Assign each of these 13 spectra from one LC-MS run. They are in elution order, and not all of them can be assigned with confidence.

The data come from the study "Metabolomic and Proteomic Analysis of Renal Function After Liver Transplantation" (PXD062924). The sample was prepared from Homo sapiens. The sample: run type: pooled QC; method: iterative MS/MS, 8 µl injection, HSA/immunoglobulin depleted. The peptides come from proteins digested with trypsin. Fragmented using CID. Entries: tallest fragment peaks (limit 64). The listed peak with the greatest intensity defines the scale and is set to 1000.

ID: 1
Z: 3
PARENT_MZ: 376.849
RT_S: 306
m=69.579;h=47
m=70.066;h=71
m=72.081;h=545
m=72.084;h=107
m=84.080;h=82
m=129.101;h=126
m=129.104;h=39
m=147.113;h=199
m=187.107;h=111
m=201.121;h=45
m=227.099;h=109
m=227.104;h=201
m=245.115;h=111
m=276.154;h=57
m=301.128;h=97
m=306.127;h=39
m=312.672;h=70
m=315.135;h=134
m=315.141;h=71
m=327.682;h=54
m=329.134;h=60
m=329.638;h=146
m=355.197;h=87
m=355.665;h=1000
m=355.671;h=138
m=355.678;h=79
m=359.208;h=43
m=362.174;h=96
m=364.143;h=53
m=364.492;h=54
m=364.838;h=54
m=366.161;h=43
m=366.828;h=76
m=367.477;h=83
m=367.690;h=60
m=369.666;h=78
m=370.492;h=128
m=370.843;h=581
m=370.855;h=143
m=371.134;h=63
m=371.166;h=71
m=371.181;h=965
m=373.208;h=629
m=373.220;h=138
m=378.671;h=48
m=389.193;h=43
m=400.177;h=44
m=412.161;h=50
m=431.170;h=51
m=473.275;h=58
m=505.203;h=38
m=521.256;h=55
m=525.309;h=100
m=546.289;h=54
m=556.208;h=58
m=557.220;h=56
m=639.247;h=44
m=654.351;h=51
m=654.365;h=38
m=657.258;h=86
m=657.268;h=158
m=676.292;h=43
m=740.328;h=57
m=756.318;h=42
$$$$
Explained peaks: y3 (373.208) | precursor-H2O 3+ (370.843) | imm(V) (72.081) | y1 (147.113) | y1-H2O (129.101) | y3 2+ (187.107) | b2 (301.128) | y3-H2O (355.197) | b6 (657.258) | imm(K-NH3) (84.080) | b7-H2O 2+ (369.666) | precursor-NH3 3+ (371.166) | imm(P) (70.066) | y6-H2O 2+ (312.672) | b6 2+ (329.134) | b5-H2O (556.208) | y2 (276.154) | b3-H2O (412.161) | b7 2+ (378.671) | b6-H2O (639.247) | b7 (756.318)
Assignment: HYEGST[-18.0106]VPEK
Conf.: long shot
Close rivals: HYEGS[-18.0106]TVPEK [long shot]; HYE[-18.0106]GSTVPEK [long shot]
Positional isomers that this scan does not fully resolve.
Species: Homo sapiens

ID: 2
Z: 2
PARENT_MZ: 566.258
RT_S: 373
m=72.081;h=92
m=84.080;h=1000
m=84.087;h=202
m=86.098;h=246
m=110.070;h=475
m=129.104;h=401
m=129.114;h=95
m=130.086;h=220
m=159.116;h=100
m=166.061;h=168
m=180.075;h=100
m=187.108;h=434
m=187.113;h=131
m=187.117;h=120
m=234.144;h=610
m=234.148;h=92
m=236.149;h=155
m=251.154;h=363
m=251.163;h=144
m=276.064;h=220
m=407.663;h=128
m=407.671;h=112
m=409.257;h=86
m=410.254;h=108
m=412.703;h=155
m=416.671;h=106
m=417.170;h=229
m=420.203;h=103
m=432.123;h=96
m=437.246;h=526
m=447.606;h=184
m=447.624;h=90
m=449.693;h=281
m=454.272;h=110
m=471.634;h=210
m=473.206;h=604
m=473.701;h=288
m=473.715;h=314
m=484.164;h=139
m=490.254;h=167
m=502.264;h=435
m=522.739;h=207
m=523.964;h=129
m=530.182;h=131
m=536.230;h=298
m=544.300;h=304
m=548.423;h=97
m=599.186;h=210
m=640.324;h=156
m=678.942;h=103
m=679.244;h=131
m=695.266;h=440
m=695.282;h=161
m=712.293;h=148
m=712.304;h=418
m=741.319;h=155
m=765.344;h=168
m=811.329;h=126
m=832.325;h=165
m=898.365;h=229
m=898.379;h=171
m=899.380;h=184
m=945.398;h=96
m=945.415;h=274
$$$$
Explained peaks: imm(K-NH3) (84.080) | y2 (234.144) | y8 2+ (473.206) | b4 (437.246) | imm(H) (110.070) | y6 (695.266) | b2 (187.108) | b6 (712.304) | b8 2+ (449.693) | y8 (945.415) | imm(L/I) (86.098) | y1-NH3 (130.086) | y9 2+ (522.739) | b8 isotope (899.380) | b8 (898.379) | b7-H2O (765.344) | y7 (832.325) | internal-HC[+57.0215]DA (484.164) | y7-H2O 2+ (407.663) | y7 2+ (416.671) | y4 (420.203) | imm(V) (72.081) | a4 (409.257)
Assignment: SVIHC[+57.0215]DADSK
Conf.: near certain
Modified residues: carbamidomethylation on C5
Elemental formula: C45H74N14O18S
Matched intensity: 49%
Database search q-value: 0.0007
Species: Homo sapiens
Order not shown by the fragments: C5-D6, A7-D8, S9-K10

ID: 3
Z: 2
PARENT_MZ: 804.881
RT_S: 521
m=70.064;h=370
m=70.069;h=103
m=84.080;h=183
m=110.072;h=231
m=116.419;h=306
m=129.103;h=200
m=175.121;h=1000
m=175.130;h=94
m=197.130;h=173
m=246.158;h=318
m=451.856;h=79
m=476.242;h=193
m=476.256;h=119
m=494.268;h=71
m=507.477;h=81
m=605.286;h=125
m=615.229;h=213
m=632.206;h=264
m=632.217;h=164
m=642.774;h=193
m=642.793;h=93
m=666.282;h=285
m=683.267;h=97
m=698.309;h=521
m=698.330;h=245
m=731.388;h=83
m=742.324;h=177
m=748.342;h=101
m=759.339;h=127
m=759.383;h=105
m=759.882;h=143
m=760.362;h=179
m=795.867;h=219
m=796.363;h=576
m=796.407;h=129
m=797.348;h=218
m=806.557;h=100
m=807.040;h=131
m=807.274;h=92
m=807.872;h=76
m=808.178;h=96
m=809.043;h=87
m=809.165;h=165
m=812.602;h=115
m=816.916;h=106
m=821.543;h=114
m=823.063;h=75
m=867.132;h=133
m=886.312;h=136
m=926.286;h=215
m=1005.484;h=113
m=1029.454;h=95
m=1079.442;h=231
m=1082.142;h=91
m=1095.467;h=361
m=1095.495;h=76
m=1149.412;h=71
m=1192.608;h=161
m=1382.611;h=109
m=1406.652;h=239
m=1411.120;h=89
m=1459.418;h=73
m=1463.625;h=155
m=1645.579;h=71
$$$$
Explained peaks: y1 (175.121) | precursor-NH3 2+ (796.363) | imm(P) (70.064) | b9-H2O (1095.467) | y2 (246.158) | imm(H) (110.072) | precursor-H2O 2+ (795.867) | b4 (476.242) | y10 2+ (642.774) | imm(K-NH3) (84.080) | y12-NH3 (1463.625) | b5 (605.286)
Assignment: KPVEEYANC[+57.0215]HLAR with a sodium ion in place of a proton (+21.982 Da) (unlocalised)
Conf.: long shot

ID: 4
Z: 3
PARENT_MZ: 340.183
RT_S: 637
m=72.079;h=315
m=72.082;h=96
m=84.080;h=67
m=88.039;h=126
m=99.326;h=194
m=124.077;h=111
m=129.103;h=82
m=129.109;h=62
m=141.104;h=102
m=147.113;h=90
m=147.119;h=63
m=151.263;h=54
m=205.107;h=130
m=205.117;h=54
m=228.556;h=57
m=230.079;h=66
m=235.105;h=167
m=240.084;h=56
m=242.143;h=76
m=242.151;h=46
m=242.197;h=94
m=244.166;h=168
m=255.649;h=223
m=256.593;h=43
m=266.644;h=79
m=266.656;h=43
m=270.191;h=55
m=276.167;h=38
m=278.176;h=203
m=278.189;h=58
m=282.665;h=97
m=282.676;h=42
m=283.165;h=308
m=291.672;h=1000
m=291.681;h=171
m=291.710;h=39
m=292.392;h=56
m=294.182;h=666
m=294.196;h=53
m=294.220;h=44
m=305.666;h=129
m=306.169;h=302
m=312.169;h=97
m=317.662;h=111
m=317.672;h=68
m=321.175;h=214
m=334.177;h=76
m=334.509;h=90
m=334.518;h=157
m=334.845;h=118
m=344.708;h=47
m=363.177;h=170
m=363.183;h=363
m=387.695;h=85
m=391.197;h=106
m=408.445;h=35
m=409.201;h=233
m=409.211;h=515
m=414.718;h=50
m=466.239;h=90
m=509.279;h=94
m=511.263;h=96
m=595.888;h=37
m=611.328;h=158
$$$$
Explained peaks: y2 (294.182) | y3 (409.211) | b7 2+ (363.183) | imm(V) (72.079) | y3 2+ (205.107) | b6 2+ (305.666) | imm(D) (88.039) | y6 2+ (317.662) | y3-H2O (391.197) | b5 (511.263) | a2 (242.197) | y1 (147.113) | precursor-NH3 3+ (334.509) | y1-H2O (129.103) | precursor-H2O 3+ (334.177) | imm(K-NH3) (84.080) | b2 (270.191)
Assignment: RLDGS[-18.0106]VDFK
Conf.: toss-up
Close rivals: RLD[-18.0106]GSVDFK [long shot]; RLDGSVD[-18.0106]FK [long shot]
Positional isomers that this scan does not fully resolve.
Species: Homo sapiens

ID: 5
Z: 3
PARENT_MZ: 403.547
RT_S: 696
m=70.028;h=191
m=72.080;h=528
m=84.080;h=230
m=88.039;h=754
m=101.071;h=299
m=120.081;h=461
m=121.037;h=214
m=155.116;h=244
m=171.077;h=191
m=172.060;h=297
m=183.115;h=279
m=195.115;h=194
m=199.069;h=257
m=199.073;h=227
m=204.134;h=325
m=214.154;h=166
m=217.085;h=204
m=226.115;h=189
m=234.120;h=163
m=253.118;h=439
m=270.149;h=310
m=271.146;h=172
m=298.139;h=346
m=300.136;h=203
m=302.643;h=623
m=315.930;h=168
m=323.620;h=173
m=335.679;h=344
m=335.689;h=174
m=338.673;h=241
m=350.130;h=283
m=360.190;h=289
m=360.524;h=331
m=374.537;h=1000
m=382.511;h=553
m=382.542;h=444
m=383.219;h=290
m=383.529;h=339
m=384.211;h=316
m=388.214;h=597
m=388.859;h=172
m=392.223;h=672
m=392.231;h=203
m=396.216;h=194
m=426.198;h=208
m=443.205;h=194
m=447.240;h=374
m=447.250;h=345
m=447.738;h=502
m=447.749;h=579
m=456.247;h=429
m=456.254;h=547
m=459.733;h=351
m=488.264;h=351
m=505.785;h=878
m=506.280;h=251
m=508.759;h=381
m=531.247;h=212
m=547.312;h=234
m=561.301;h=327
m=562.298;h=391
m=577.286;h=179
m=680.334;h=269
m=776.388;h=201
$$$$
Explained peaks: y9 2+ (505.785) | a1 (88.039) | y7 2+ (392.223) | y8 2+ (456.254) | imm(V) (72.080) | y8-NH3 2+ (447.738) | b3 (298.139) | y8-H2O 2+ (447.250) | y6 2+ (335.679) | y2 (204.134) | a3 (270.149) | imm(Q) (101.071) | y7-H2O 2+ (383.219) | b6 2+ (338.673) | y10 2+ (547.312) | imm(K-NH3) (84.080) | b2 (199.073) | b4 (426.198) | a2 (171.077)
Assignment: DT[-18.0106]VQIHDITGK
Conf.: toss-up
Close rivals: D[-18.0106]TVQIHDITGK [long shot]
Positional isomers that this scan does not fully resolve.
Species: Homo sapiens

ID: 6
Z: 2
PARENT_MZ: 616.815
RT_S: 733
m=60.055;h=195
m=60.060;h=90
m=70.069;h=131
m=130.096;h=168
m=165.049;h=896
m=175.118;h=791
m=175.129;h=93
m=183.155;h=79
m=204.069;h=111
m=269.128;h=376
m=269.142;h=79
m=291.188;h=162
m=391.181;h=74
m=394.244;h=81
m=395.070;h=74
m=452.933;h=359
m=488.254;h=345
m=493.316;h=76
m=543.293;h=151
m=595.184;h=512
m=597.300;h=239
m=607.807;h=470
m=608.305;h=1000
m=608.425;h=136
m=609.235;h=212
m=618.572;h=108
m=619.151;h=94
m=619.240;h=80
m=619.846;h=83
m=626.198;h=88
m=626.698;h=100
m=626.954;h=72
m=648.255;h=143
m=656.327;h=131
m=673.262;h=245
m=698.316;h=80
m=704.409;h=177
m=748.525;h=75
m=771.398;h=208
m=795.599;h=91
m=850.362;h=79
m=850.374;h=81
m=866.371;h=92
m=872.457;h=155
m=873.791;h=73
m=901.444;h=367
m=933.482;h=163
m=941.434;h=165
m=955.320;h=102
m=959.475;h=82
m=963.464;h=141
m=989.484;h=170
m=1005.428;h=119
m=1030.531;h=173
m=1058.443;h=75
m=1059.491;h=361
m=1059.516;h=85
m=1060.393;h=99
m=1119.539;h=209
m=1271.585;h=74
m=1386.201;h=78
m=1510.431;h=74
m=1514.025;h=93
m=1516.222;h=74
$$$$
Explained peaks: no assignments
Assignment: no confident match

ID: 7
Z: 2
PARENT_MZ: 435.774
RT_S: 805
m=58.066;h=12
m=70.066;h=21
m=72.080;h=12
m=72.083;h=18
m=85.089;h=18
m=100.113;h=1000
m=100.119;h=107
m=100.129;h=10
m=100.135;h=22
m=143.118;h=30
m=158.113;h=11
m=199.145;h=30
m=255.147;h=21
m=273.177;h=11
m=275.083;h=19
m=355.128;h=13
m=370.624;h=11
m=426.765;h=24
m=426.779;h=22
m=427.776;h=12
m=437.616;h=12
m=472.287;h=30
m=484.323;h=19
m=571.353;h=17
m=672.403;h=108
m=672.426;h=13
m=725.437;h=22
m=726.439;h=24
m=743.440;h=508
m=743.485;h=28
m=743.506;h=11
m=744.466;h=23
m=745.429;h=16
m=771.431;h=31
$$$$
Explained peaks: precursor-H2O 2+ (426.765) | imm(P) (70.066) | y4 (484.323) | y5 (571.353) | imm(V) (72.080)
Assignment: VLSSIRVP
Conf.: toss-up

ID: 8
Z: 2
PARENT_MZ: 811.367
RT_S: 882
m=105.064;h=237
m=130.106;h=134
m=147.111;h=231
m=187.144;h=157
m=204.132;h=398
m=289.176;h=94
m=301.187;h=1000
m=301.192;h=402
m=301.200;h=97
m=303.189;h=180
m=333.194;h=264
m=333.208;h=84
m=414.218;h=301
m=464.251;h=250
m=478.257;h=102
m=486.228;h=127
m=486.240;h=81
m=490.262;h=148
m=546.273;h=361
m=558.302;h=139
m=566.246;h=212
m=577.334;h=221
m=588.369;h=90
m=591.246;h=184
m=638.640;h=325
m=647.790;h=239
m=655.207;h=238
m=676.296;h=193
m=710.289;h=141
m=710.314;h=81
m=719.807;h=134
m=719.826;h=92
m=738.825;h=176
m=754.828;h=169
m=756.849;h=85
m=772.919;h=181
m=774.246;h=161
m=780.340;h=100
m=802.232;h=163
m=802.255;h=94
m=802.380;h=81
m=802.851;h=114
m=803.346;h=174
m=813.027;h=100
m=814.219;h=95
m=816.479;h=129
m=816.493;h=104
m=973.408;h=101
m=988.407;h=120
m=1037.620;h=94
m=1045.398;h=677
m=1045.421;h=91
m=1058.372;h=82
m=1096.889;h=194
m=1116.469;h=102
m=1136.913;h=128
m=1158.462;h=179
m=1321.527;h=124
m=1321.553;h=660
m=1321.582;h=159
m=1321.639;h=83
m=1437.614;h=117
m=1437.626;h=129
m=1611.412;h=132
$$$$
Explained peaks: y3 (301.187) | b9 (1045.398) | b11 (1321.553) | y2 (204.132) | y4 (464.251) | y1 (147.111) | y5 (577.334) | precursor-NH3 2+ isotope (803.346) | y13 2+ (754.828) | y8 (988.407) | y12 (1437.614) | precursor-NH3 2+ (802.851) | y9 (1116.469) | y12-H2O 2+ (710.314)
Assignment: IASFSQNC[+57.0215]DIYPGK with a sodium ion in place of a proton (+21.982 Da) (unlocalised)
Conf.: very likely
Species: Homo sapiens

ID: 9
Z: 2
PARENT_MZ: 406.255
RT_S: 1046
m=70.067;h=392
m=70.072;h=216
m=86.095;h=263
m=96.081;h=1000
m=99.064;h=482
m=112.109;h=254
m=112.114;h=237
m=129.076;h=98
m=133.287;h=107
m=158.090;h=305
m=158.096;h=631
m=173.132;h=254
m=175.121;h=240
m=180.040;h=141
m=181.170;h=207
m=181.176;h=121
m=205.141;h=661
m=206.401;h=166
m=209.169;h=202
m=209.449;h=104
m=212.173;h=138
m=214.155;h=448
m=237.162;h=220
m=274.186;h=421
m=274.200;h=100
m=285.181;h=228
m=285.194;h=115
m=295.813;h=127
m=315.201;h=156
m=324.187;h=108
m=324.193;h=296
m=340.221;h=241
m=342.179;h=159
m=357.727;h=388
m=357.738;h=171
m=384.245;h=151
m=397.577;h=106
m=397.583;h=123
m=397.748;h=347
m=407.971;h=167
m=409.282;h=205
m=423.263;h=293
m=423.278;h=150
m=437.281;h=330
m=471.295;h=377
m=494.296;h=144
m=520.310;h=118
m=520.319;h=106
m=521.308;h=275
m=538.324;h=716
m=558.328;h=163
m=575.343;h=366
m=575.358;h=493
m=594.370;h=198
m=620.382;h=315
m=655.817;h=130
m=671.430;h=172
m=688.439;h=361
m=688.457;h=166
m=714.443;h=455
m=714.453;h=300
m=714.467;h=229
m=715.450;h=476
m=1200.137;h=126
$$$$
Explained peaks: b5 (538.324) | y2 (274.186) | imm(P) (70.067) | y6 2+ (357.727) | precursor-NH3 2+ (397.748) | y1-NH3 (158.090) | y6 (714.453) | imm(L/I) (86.095) | y1 (175.121) | b5-H2O (520.310)
Assignment: PIVDLVR
Conf.: likely

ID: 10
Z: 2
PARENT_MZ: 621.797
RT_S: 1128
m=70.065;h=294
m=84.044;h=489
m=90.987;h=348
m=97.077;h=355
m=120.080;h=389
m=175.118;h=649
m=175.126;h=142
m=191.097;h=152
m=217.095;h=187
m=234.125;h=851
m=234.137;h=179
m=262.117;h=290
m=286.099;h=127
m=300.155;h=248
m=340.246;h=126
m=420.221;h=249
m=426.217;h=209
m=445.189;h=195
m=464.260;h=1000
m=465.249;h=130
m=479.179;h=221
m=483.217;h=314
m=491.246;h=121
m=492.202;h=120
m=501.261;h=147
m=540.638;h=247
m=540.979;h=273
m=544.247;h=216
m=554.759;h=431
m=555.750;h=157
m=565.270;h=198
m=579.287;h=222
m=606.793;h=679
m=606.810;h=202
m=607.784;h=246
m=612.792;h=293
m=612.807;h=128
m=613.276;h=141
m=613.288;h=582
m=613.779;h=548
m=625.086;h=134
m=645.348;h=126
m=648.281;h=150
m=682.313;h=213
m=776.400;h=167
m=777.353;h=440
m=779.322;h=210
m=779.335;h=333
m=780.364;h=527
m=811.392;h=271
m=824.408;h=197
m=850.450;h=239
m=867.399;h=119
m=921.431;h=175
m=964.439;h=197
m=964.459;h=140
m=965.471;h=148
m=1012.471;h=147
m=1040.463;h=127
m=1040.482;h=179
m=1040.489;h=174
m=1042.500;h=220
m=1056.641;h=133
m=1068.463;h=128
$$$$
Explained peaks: no assignments
Assignment: no peptide assigned

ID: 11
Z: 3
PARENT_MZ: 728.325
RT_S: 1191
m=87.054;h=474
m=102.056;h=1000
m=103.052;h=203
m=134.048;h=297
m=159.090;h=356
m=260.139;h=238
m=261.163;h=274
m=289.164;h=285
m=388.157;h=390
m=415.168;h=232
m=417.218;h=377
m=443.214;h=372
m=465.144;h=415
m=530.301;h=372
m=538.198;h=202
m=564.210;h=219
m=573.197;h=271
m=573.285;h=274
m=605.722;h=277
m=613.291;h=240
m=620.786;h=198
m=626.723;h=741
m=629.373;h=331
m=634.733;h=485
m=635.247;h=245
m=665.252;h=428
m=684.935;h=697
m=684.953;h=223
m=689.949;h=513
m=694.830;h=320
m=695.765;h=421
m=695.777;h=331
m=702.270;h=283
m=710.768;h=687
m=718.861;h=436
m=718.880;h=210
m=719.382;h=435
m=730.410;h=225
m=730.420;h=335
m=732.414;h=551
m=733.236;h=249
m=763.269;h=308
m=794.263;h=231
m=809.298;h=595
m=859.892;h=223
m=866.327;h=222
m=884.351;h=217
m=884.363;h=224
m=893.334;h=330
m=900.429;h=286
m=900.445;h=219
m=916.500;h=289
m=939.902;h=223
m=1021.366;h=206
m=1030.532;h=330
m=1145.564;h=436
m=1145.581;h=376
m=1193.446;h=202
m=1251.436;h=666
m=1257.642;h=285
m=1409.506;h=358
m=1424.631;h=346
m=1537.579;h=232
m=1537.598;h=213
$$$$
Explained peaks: imm(E) (102.056) | b6 (809.298) | imm(N) (87.054) | y3 (417.218) | y4 (530.301) | imm(W) (159.090) | y6 (730.420) | y5 (629.373) | b7-NH3 (893.334) | y9 (1030.532) | y7 (916.500) | y2 (289.164) | a2 (261.163) | b13-NH3 (1537.579) | b4 (564.210) | b8-H2O (1021.366) | b10-NH3 (1193.446)
Assignment: [+26.0157]-VYC[+57.0215]DMNTENGGWTVIQNR
Conf.: very likely
Modified residues: an acetaldehyde adduct on the N-terminus and carbamidomethylation on C3
Matched intensity: 28%
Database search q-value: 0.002
Species: Homo sapiens
Order not shown by the fragments: V1-D4, M5-N6, T7-N9, N17-R18

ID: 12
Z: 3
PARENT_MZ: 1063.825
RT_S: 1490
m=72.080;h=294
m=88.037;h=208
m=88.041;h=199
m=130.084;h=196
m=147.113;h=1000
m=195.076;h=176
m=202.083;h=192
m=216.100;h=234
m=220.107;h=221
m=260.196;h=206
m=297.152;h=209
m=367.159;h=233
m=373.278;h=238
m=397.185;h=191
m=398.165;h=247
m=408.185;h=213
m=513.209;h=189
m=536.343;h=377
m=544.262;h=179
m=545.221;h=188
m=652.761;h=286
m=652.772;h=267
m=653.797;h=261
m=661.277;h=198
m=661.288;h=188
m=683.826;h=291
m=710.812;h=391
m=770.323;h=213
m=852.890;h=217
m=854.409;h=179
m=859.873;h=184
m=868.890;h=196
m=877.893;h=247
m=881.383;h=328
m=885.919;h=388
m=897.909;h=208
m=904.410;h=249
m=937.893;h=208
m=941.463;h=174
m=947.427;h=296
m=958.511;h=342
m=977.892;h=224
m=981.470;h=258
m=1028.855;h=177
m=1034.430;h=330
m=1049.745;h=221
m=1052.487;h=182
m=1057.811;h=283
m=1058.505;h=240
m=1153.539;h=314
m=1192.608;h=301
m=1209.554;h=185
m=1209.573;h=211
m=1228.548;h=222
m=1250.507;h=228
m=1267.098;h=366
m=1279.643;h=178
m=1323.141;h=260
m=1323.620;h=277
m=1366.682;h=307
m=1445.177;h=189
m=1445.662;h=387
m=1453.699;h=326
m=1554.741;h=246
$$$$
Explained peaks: no assignments
Assignment: unassigned

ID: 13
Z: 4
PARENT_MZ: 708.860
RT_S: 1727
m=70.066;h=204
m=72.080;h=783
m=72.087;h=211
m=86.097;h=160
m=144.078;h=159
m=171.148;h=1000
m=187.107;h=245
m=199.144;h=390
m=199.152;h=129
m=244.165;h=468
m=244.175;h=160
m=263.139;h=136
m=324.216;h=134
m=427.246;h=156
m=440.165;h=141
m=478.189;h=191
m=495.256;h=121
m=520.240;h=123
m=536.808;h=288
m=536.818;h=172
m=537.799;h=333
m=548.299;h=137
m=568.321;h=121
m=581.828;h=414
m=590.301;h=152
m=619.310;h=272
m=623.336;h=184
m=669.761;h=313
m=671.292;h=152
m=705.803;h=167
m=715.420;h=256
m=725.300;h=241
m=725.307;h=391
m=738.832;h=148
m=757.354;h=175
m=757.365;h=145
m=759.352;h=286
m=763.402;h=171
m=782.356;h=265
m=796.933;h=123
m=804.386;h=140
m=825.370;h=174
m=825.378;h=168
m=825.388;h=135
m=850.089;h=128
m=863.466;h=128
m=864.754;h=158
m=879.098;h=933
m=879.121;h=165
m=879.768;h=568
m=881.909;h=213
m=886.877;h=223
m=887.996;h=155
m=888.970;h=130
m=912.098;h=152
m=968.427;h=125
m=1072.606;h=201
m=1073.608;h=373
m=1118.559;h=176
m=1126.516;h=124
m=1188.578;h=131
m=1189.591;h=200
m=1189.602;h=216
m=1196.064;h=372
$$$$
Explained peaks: a2 (171.148) | imm(V) (72.080) | y2 (244.165) | b2 (199.144) | y9 2+ (536.808) | imm(P) (70.066) | y9 (1072.606) | y6 (763.402) | imm(L/I) (86.097) | internal-YIQD (520.240)
Assignment: VVSMDENFHPLNELIPLVYIQDPK with a sodium ion in place of a proton (+21.982 Da) (unlocalised)
Conf.: long shot